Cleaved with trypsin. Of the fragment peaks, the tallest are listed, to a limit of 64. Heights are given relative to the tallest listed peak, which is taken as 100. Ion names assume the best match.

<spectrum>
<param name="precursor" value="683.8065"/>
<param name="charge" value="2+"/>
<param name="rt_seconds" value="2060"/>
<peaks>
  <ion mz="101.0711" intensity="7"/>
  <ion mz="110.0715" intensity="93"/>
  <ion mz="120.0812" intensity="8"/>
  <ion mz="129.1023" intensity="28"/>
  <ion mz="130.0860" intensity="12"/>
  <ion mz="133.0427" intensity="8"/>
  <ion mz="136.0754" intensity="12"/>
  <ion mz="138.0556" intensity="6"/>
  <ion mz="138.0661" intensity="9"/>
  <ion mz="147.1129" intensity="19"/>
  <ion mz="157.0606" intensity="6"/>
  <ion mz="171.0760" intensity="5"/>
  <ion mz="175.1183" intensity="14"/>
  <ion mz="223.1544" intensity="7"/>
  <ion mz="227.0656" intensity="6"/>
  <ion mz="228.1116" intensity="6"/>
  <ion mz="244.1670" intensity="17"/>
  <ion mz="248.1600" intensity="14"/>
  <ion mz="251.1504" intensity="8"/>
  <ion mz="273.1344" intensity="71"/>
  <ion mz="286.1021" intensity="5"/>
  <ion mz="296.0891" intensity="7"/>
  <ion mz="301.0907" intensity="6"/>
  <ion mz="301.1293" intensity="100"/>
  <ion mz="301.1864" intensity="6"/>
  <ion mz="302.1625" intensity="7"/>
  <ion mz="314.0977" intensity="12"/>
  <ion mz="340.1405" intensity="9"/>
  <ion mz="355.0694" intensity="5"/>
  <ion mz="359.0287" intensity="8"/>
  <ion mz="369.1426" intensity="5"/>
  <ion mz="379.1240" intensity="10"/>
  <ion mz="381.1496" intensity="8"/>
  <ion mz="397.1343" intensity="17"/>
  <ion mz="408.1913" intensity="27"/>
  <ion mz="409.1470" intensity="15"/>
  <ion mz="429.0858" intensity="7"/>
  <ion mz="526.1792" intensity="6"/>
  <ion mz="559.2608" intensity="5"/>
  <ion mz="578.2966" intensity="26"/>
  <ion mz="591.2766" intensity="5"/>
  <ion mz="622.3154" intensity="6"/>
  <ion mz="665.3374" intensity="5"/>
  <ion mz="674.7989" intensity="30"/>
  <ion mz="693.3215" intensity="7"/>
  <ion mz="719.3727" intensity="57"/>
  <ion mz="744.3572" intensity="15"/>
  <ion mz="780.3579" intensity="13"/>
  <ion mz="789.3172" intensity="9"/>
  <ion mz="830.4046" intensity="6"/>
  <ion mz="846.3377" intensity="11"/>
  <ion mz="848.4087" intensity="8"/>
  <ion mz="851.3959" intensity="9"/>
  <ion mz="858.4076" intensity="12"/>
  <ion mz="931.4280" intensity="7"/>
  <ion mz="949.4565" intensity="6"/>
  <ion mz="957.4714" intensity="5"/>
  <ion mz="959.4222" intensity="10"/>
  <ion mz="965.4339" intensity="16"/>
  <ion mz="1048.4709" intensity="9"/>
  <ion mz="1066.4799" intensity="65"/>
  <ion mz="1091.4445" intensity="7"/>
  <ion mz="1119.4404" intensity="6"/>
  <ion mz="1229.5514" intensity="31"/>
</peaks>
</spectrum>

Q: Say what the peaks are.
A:
b2+ 301.1293
Imm-H 110.0715
a2+ 273.1344
y10+ 1066.4799
y11+ 1229.5514
precursor-H2O++ 674.7989
y1-H2O+ 129.1023
y3+ 408.1913
y5+ 578.2966
y1+ 147.1129
y9+ 965.4339
y2+ 248.1600
y7+ 780.3579
Imm-Y 136.0754
y1-NH3+ 130.0860
b8+ 846.3377
b9+ 959.4222
b7+ 789.3172
y10-H2O+ 1048.4709
y8+ 851.3959
Imm-C(cam) 133.0427
a9+ 931.4280
y6+ 693.3215
b10+ 1119.4404

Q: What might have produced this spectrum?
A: HYTNASDGLC(+57.02)TK (99%)